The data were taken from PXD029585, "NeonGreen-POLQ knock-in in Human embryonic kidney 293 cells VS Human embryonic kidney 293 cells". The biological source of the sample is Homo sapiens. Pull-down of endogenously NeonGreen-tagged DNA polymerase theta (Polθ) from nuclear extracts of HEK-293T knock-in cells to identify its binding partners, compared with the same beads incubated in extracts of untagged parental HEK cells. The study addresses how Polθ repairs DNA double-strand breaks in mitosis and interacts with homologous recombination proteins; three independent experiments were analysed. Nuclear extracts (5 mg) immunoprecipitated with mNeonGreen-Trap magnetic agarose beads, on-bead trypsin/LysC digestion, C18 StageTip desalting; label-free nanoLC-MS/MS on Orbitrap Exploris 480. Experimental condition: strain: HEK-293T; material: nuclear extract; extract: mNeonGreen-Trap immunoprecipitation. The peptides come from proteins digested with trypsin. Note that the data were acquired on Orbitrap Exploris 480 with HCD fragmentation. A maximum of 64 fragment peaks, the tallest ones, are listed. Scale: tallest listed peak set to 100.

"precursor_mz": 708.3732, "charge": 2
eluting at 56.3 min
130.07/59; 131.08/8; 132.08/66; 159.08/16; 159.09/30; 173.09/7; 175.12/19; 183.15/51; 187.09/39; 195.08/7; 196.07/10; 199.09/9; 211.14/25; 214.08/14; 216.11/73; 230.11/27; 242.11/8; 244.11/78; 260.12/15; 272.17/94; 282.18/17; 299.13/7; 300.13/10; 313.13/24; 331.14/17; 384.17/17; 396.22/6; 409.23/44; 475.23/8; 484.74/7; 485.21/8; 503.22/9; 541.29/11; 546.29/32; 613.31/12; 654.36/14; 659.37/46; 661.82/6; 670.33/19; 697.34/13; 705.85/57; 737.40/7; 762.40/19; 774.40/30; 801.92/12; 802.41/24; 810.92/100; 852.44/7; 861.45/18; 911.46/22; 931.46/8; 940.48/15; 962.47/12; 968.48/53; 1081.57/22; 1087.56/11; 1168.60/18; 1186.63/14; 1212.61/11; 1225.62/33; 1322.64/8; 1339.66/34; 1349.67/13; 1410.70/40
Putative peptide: TQVEDLNENLLK (0.60)
Neutral mass: 1414.732 Da
Fragment assignments: [(1087.56, "y(9)"), (1186.63, "y(10)"), (230.11, "b(2)")]